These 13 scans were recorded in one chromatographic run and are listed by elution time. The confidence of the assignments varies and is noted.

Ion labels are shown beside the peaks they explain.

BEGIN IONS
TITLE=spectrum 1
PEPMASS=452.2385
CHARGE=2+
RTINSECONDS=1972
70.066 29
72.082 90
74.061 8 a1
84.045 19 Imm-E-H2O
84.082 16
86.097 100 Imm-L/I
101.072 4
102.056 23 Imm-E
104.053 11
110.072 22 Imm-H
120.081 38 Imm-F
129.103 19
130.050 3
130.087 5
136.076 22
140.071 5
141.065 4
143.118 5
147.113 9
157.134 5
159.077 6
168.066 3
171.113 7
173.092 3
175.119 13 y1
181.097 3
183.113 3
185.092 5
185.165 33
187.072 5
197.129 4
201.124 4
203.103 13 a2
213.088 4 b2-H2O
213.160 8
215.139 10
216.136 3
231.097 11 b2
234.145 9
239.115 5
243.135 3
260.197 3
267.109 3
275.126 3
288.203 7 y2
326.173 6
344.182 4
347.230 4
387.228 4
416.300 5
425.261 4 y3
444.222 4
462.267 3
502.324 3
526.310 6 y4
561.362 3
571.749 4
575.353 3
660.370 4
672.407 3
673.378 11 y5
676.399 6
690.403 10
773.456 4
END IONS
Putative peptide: TEFTHLR (confidence 75%); else none of these (confidence 25%)
Measured neutral mass: 902.462 Da

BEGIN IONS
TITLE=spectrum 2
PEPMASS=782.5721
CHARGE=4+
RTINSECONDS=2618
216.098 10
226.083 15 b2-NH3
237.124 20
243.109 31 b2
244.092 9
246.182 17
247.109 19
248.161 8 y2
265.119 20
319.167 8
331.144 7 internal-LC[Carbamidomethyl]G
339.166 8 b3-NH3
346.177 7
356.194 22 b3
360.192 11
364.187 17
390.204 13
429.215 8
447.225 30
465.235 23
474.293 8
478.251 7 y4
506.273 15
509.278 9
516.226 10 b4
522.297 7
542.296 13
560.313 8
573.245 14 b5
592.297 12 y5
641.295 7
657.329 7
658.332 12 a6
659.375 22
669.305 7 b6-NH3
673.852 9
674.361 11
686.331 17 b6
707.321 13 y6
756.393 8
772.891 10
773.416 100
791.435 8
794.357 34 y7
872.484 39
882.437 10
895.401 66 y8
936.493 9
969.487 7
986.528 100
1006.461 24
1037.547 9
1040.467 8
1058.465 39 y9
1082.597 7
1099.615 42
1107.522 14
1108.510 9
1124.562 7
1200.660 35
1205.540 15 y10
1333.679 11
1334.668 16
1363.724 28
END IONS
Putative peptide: NQLC[Carbamidomethyl]GLC[Carbamidomethyl]GNNDDESTNEFYTSDNTETK with an M+1 precursor (confidence 95%)
Mods: carbamidomethylation on C4 and carbamidomethylation on C7
Elemental formula: C124H188N36O55S2
Backbone bonds with an ion: 13 of 26
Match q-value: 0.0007
Measured neutral mass: 3126.259 Da (M+1 peak)
Order not shown by the fragments: N1-Q2, C7-E17, T24-E25, T26-K27

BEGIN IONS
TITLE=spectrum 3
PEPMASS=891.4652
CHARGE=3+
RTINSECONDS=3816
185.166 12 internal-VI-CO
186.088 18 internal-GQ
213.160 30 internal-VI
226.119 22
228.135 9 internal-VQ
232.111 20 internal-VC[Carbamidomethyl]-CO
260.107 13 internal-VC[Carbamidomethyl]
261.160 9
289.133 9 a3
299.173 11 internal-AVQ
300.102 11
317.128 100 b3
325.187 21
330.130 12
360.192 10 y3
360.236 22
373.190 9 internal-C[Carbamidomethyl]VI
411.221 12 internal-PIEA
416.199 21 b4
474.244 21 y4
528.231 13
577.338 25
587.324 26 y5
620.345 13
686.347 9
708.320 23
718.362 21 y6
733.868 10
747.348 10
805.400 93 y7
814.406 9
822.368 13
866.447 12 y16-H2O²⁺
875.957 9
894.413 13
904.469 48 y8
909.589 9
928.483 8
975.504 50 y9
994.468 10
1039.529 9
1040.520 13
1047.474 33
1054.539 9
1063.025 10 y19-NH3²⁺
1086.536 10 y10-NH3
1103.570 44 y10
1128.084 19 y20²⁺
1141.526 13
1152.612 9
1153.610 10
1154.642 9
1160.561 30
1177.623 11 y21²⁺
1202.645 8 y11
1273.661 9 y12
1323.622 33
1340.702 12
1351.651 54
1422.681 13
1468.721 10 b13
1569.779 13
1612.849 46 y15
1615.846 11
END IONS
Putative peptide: GVC[Carbamidomethyl]VIQYTHPIEAVQAVSMLNGQR with an M+2 precursor (confidence 90%)
Mods: carbamidomethylation on C3
Elemental formula: C115H188N34O35S2
Backbone bonds with an ion: 13 of 23
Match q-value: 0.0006
Measured neutral mass: 2671.374 Da (M+2 peak)
Order not shown by the fragments: G1-C3, I5-H9, P10-E12, G22-R24

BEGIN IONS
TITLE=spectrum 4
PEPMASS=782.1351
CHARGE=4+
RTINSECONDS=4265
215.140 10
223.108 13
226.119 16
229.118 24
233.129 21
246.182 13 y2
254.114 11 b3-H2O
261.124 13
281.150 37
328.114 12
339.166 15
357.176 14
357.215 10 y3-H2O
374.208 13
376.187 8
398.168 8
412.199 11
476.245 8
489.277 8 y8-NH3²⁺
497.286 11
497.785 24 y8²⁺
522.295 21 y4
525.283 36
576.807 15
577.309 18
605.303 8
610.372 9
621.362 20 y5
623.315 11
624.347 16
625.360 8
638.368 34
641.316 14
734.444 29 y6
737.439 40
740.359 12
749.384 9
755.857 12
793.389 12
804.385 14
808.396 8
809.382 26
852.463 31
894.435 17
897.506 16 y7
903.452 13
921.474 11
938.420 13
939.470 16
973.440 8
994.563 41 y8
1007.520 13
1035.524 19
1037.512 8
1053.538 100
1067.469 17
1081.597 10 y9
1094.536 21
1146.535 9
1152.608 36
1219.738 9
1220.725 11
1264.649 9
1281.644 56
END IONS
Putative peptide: SPSYYQFDHTLKPDDTFSPYLVFEVK with an M+2 precursor (confidence 90%)
Mods: none
Elemental formula: C148H207N31O44
Backbone bonds with an ion: 7 of 25
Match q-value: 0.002
Measured neutral mass: 3124.511 Da (M+2 peak)
Order not shown by the fragments: S1-F17, F23-E24, V25-K26

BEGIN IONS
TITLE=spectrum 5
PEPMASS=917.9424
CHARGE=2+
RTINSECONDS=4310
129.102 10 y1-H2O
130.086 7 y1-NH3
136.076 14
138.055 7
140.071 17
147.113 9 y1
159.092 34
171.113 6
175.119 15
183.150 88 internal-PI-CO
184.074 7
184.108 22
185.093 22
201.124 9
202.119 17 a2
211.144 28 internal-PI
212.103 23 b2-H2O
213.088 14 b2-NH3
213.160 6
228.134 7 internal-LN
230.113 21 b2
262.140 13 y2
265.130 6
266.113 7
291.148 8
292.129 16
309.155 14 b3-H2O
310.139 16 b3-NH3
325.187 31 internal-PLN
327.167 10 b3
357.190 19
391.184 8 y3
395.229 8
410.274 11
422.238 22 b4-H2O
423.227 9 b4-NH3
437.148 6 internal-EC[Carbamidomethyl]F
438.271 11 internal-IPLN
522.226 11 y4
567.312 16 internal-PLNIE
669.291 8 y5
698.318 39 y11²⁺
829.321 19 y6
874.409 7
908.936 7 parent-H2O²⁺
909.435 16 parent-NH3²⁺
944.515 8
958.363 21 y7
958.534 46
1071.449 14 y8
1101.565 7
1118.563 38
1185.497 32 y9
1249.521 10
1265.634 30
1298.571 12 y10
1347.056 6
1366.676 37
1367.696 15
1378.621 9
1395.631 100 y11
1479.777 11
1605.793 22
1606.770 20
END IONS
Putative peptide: QTPIPLNIEC[Carbamidomethyl]FMEDK (confidence 99%)
Mods: carbamidomethylation on C10
Elemental formula: C80H127N19O26S2
Precursor error: +3.3 ppm
Backbone bonds with an ion: 13 of 14
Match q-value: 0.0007
Measured neutral mass: 1833.870 Da
Order not shown by the fragments: Q1-T2

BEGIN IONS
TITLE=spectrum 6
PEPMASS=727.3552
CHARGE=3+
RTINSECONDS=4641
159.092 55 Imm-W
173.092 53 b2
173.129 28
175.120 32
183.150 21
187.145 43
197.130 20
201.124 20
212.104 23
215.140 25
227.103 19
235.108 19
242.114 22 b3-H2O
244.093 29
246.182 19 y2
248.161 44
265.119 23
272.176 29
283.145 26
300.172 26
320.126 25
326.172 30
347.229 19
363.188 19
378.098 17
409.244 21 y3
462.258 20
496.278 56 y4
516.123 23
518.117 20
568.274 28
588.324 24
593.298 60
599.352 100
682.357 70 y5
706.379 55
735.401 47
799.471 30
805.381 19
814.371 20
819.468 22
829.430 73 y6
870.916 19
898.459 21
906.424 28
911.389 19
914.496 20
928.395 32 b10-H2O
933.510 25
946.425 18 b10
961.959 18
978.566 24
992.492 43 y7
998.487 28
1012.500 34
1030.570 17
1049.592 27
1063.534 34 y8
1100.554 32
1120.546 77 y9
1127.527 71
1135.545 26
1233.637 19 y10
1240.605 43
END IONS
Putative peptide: TASIDENGGTLGAYFWSYVK with an M+1 precursor (confidence 98%)
Mods: none
Elemental formula: C100H143N23O32
Backbone bonds with an ion: 10 of 19
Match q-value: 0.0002
Measured neutral mass: 2179.044 Da (M+1 peak)
Order not shown by the fragments: T1-A2, S3-T10, V19-K20

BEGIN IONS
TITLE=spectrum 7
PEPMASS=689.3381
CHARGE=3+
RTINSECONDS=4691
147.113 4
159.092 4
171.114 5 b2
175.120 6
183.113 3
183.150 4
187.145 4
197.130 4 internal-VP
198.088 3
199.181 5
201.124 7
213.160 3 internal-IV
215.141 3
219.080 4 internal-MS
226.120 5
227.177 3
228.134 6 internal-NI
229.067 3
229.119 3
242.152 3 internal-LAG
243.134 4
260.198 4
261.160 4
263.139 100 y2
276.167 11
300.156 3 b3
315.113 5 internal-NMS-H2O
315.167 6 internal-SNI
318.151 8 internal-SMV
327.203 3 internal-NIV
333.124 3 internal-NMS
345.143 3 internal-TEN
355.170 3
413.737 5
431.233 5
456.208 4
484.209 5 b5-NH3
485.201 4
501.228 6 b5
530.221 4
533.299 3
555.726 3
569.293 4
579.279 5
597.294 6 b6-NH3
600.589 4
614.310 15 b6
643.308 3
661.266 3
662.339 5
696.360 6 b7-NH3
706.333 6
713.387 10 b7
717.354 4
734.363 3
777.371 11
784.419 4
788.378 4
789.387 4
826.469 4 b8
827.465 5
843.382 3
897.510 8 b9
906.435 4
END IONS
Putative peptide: LGESNIVLAGGTENMSMVPF (confidence 90%)
Mods: none
Elemental formula: C89H144N22O30S2
Precursor error: +3.1 ppm
Backbone bonds with an ion: 8 of 19
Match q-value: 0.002
Measured neutral mass: 2064.992 Da
Order not shown by the fragments: L1-G2, S4-N5, G10-V18, P19-F20

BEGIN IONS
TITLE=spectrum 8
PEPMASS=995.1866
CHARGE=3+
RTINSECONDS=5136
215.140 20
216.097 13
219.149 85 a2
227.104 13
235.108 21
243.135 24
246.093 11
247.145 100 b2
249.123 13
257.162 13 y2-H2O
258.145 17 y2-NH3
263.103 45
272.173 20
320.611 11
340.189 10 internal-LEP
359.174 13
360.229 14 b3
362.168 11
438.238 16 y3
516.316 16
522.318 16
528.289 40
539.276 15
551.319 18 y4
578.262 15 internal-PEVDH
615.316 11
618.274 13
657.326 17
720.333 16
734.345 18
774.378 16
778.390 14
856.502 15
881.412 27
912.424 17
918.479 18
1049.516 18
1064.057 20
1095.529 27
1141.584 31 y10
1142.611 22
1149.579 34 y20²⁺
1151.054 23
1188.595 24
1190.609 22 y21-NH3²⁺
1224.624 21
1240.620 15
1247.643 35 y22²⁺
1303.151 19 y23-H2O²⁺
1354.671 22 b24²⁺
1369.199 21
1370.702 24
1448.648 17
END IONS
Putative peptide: FVLEPVPEVDHGVFYIGDAYIALYQK with an M+1 precursor (confidence 90%)
Mods: none
Elemental formula: C144H208N30O39
Backbone bonds with an ion: 8 of 25
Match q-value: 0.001
Measured neutral mass: 2982.538 Da (M+1 peak)
Order not shown by the fragments: F1-V2, P5-V6, P7-I16, G17-A22, Q25-K26

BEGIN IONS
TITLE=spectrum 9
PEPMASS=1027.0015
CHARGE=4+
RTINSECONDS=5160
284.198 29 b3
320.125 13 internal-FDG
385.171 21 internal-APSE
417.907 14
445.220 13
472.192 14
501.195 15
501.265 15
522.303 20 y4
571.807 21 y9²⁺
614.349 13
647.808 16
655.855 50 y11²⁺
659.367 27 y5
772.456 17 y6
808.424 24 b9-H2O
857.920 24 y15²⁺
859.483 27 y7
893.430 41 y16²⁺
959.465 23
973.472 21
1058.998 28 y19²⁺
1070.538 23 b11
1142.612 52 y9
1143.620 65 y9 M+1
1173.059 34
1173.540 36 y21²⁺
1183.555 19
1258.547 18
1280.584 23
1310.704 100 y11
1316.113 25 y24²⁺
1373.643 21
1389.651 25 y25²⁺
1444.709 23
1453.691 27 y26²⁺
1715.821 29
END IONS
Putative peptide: IIGAPSEASIMQQFDGITQAQ[Deamidated]MASSDDPAPWSLHSFIR with an M+1 precursor (confidence 50%); else IIGAPSEASIMQQFDGITQAQMASSDDPAPWSLHSFIR with an M+2 precursor (confidence 30%); else IIGAPSEASIMQQFDGITQ[Deamidated]AQMASSDDPAPWSLHSFIR with an M+1 precursor (confidence 5%)
Measured neutral mass: 4103.977 Da (M+1 peak)

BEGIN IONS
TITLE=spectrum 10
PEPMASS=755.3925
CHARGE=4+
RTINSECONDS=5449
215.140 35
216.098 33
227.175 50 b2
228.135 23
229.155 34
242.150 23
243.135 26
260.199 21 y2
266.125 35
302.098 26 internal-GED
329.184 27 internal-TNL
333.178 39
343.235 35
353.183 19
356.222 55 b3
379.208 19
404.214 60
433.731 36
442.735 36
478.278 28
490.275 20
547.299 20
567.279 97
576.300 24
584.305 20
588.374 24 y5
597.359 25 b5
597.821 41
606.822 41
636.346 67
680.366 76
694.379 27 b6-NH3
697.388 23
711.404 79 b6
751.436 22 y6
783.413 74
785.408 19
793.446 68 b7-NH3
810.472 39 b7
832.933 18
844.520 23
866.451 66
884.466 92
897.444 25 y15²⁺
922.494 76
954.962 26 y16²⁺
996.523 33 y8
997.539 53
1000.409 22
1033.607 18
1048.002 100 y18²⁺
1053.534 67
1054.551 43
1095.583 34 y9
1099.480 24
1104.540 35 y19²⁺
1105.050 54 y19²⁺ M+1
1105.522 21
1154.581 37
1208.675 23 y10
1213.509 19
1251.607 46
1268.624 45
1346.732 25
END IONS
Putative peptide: LIEIQNVLGEDMDTTHLVNMYTNLLK with an M+1 precursor (confidence 99%)
Mods: none
Elemental formula: C132H217N33O43S2
Backbone bonds with an ion: 14 of 25
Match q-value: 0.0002
Measured neutral mass: 3017.541 Da (M+1 peak)
Order not shown by the fragments: I4-Q5, G9-E10, M12-H16, N19-M20, T22-L24, L25-K26

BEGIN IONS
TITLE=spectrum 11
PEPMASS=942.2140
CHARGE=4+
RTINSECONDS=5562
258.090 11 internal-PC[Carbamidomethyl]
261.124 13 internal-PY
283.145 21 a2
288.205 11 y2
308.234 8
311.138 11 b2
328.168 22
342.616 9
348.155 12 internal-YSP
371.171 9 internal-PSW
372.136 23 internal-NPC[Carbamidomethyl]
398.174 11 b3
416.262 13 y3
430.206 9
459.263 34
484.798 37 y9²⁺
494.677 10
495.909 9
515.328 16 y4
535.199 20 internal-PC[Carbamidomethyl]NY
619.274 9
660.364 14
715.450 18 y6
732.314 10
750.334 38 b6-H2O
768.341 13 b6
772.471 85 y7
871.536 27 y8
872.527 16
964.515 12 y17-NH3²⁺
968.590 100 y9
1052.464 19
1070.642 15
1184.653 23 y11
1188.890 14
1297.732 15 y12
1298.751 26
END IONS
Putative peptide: FYSPSWPYSYIGEQNPC[Carbamidomethyl]NYILDTPVGSLVQIR with an M+2 precursor (confidence 85%); else none of these (confidence 15%)
Mods: carbamidomethylation on C17
Elemental formula: C174H251N41O51S
Backbone bonds with an ion: 12 of 31
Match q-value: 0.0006
Measured neutral mass: 3764.827 Da (M+2 peak)
Order not shown by the fragments: F1-Y2, P4-W6, P7-I20, D22-T23, S27-L28, I31-R32

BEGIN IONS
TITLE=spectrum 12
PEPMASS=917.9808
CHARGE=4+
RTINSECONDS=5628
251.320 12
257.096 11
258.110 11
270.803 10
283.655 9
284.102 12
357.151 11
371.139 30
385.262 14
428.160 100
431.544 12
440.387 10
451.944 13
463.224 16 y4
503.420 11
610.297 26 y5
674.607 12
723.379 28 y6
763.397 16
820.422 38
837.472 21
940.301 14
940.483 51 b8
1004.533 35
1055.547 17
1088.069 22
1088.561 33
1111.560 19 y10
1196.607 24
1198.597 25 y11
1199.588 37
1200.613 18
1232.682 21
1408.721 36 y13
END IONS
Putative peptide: VQSIHDLFPSAPTPVNAALWNPISGSMLLFSSNR with an M+2 precursor (confidence 55%); else none of these (confidence 45%)
Measured neutral mass: 3667.894 Da (M+2 peak)

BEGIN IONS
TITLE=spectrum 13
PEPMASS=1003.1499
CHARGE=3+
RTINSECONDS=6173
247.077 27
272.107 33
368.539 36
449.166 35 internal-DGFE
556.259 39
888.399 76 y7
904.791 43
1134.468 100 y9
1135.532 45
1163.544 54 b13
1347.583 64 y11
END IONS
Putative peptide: GVC[Carbamidomethyl]GPPPPSGSAVAQAILNVMDGFEYNMK with an M+1 precursor (confidence 60%); else none of these (confidence 40%)
Measured neutral mass: 3006.428 Da (M+1 peak)

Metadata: Digested with trypsin. Which fragmentation method? HCD.